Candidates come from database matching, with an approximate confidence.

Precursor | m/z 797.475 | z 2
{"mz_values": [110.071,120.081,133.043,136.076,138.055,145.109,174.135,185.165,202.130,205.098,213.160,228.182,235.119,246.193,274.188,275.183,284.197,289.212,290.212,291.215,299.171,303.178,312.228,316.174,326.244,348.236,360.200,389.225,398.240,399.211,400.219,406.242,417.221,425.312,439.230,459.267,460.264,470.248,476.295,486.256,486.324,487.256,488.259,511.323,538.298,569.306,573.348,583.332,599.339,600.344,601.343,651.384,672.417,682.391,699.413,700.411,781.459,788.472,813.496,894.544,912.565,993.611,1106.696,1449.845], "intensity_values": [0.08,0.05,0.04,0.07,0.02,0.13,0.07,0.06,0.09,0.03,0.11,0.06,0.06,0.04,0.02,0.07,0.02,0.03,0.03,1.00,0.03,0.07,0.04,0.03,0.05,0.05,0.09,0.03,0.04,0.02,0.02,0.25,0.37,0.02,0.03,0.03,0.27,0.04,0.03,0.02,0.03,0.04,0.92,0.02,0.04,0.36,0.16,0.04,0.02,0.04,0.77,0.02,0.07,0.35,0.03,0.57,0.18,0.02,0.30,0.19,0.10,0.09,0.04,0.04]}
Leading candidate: [iTRAQ4plex]-GTGGALVLVLYDK[iTRAQ4plex] (confidence 99%)
Mods: an iTRAQ 4-plex tag on the N-terminus and an iTRAQ 4-plex tag on K13; Formula: C68[13C]6H124N16[15N]2O20; Monoisotopic mass: 1592.9381 Da; Intensity explained: 88%; Cleavages seen: 12 of 12; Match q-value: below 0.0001; From protein: ADP/ATP translocase 4 (Slc25a31, Q3V132); Residues: 292-304; Precursor neutral mass: 1592.935 Da
Peak identities:
291.215 → y1
406.242 → y2
569.306 → y3
682.391 → y4
781.459 → y5
894.544 → y6
993.611 → y7
1106.696 → y8
202.130 → b1
303.178 → b2
360.200 → b3
417.221 → b4
488.259 → b5
601.343 → b6
700.411 → b7
813.496 → b8
912.565 → b9
274.188 → y1-NH3
399.211 → b4-H2O
470.248 → b5-H2O
583.332 → b6-H2O
174.135 → a1
275.183 → a2
389.225 → a4
460.264 → a5
573.348 → a6
672.417 → a7
788.472 → parent-H2O²⁺
185.165 → internal LV-CO
213.160 → internal LV
284.197 → internal ALV
299.171 → internal GGAL
312.228 → internal VLV
326.244 → internal LVL
425.312 → internal LVLV
136.076 → immonium Y
145.109 → tag ion

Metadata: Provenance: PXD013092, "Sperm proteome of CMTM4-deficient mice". The specimen is from Mus musculus. Recorded for this sample: material: sperm; itraq mix: Cmtm4 knockout and wild type. Digest: trypsin. Instrument = Q Exactive.